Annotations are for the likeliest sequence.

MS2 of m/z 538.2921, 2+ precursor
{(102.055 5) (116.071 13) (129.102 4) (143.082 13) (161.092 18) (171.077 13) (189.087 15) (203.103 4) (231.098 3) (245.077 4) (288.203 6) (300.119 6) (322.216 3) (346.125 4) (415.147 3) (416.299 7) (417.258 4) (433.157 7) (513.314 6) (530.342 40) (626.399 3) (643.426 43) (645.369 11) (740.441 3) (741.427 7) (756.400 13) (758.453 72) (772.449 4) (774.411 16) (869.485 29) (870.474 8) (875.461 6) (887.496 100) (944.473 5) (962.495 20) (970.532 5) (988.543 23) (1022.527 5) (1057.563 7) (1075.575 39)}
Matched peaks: 102.055 (imm E) | 161.092 (a2) | 171.077 (b2-H2O) | 189.087 (b2) | 203.103 (internal-TE-CO) | 231.098 (internal-TE) | 245.077 (internal-ED) | 288.203 (y2) | 300.119 (b3-H2O) | 322.216 (y5 2+) | 346.125 (internal-TED) | 415.147 (b4-H2O) | 416.299 (y3) | 433.157 (b4) | 513.314 (y4-NH3) | 530.342 (y4) | 626.399 (y5-NH3) | 643.426 (y5) | 740.441 (y6-H2O) | 741.427 (y6-NH3) | 758.453 (y6) | 869.485 (y7-H2O) | 870.474 (y7-NH3) | 887.496 (y7) | 944.473 (b8) | 970.532 (y8-H2O) | 988.543 (y8) | 1075.575 (prec)
Interpretation: STEDINKRL (99%)
Modified residues: none
Theoretical neutral mass: 1074.5669 Da
Precursor mass error: +2.5 ppm
Explained intensity: 81%
Bonds covered: 8 of 8
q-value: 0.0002
From protein: Cyclin-dependent kinase 16 (CDK16, Q00536)
Location: 110-118
Organism: Homo sapiens
Measured neutral mass: 1074.570 Da
Order not shown by the fragments: none

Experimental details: The material is from Homo sapiens. There was no protease digestion in this experiment. The data come from Orbitrap Fusion.